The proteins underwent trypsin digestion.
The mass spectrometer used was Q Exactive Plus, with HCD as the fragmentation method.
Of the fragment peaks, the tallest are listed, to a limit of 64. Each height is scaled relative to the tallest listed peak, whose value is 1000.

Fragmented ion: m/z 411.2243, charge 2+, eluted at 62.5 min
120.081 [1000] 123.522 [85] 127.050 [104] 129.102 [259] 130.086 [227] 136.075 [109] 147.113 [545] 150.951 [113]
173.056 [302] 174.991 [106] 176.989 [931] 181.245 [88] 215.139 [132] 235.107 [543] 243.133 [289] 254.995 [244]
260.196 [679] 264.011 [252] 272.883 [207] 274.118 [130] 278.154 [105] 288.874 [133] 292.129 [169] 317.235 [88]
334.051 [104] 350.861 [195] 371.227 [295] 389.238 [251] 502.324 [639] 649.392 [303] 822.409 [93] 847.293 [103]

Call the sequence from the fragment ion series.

The precursor at m/z 411.2243, charge 2+, has a neutral mass of 820.434 Da.

From the C-terminus, the y series, with water plus one proton (19.018) as its origin:
y1 147.113: +128.095 = K
y2 260.196: +113.083 = L/I
y3 389.238: +129.042 = E
y4 502.324: +113.086 = L/I
y5 649.392: +147.068 = F
Mass difference, last y ion to MH+: 172.05 = a gap that may be D + G (this step gives no order)

The steps fix [gap 172.05]FLELK, where a mass stands for residues that they leave open. Read L as L or I.

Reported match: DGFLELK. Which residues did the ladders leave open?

The gap of 172.05 is DG, calculated 172.048.
The peptide's calculated mass is 820.433 Da.

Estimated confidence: 99%
Peaks accounted for: 120.081: imm(F), 260.196: y2, 502.324: y4, 147.113: y1, 649.392: y5, 173.056: b2, 371.227: y3-H2O, 243.133: internal LE, 129.102: y1-H2O, 389.238: y3, 130.086: y1-NH3, 292.129: a3, 215.139: internal LE-CO